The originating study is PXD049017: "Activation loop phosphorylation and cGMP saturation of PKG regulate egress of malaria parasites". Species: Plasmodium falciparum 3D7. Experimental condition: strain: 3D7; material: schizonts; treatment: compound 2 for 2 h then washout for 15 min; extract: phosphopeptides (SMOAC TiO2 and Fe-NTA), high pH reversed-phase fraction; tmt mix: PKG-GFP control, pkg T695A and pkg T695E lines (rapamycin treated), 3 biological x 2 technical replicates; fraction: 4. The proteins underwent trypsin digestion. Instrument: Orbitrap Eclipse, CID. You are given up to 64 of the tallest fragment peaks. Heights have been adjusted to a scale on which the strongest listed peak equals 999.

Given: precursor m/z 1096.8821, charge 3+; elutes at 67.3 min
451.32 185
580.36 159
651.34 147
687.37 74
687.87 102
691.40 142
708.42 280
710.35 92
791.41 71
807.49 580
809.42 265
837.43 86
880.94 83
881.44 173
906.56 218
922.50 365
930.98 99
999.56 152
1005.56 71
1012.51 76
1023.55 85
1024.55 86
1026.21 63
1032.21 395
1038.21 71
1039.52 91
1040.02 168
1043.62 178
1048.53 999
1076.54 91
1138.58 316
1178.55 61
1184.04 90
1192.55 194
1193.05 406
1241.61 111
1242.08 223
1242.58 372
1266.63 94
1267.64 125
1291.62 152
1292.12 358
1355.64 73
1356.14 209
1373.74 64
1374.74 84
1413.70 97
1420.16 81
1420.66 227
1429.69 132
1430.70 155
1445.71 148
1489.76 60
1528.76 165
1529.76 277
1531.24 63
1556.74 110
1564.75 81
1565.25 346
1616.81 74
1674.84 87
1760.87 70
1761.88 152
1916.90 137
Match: [TMTpro]-C[Carbamidomethyl]GSTVITDQYVSGQDNSEHVVQEK[TMTpro]
Estimated confidence: very high, 99%
Alternative assignments: none
Calculated mass: 3287.6225 Da
Cleavages seen: 16 of 23
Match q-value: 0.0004
From protein: DNA/RNA-binding protein ALBA1 (ALBA1, Q8IAX8)
Location: 72-95
Order taken from the database: C1-T4, G13-D15, N16-E18
Interpreted peaks: 451.32 is y1, 580.36 is y2, 687.37 is y9 2+, 687.87 is y9 2+ isotope, 691.40 is y3-NH3, 708.42 is y3, 710.35 is b4, 791.41 is b5-H2O, 807.49 is y4, 809.42 is b5, 837.43 is y12 2+, 880.94 is y13 2+, 881.44 is y13 2+ isotope, 906.56 is y5, 922.50 is b6, 1023.55 is b7, 1024.55 is b7 isotope, 1043.62 is y6, 1138.58 is b8, 1266.63 is b9, 1267.64 is b9 isotope, 1373.74 is y9, 1374.74 is y9 isotope, 1429.69 is b10, 1430.70 is b10 isotope, 1528.76 is b11, 1529.76 is b11 isotope, 1760.87 is y13